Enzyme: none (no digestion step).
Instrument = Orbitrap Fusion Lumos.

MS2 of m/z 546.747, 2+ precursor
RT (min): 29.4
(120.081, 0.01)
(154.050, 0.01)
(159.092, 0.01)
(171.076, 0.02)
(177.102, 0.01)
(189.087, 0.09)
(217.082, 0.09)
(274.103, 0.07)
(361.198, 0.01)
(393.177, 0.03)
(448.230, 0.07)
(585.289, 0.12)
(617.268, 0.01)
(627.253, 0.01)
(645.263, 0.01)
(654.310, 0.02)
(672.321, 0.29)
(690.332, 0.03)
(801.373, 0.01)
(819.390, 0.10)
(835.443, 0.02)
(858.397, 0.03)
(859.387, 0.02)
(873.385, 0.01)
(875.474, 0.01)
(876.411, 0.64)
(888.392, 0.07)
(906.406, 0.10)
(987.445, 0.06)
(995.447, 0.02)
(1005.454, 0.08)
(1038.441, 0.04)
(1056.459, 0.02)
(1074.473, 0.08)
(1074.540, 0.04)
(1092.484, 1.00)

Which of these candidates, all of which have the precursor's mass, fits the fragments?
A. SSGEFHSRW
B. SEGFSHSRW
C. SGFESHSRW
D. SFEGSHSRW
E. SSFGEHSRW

Candidate B: SEGFSHSRW.

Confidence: high, 99%
Fragment assignments:
m/z 120.081: immonium F
m/z 159.092: immonium W
m/z 189.087: a2
m/z 217.082: b2
m/z 274.103: b3
m/z 361.198: y2
m/z 448.230: y3
m/z 585.289: y4
m/z 617.268: a6
m/z 627.253: b6-H2O
m/z 645.263: b6
m/z 654.310: y5-H2O
m/z 672.321: y5
m/z 801.373: y6-H2O
m/z 819.390: y6
m/z 858.397: y7-H2O
m/z 859.387: y7-NH3
m/z 876.411: y7
m/z 888.392: b8
m/z 987.445: y8-H2O
m/z 1005.454: y8
m/z 1092.484: parent